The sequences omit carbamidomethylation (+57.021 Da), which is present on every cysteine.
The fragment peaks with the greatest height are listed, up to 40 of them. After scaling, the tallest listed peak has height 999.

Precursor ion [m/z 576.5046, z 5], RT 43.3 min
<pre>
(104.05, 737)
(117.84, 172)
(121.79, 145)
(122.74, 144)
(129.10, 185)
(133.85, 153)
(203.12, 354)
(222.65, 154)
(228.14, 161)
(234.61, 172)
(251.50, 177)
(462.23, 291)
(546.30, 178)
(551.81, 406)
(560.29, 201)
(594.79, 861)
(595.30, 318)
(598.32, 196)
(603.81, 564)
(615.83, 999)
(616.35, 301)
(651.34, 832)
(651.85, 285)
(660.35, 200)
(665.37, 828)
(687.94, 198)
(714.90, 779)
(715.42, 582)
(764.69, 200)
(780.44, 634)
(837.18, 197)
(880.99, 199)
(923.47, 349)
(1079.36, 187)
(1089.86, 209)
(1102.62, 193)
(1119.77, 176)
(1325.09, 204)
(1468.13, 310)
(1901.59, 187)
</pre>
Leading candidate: KN[Deamidated]GNHVANSPVSIMVVQSEIGDARRAK
Probability correct: 75%
Alternative assignments: KNGN[Deamidated]HVANSPVSIMVVQSEIGDARRAK, 10%; anything else, 15%
The site of the modification is ambiguous.
Taxon: Homo sapiens
Peak annotations for the leading candidate:
104.05  imm. M
129.10  y1-H2O
228.14  internal-VQ
462.23  b9²⁺
551.81  y10²⁺
560.29  b11²⁺
594.79  b12-H2O²⁺
603.81  b12²⁺
615.83  y11²⁺
651.34  b13-H2O²⁺
660.35  b13²⁺
665.37  y12²⁺
714.90  y13²⁺
780.44  y14²⁺
923.47  b18-H2O²⁺
1102.62  y10

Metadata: Sample: Homo sapiens. The peptides come from proteins digested with trypsin. Spectra were acquired by HCD fragmentation.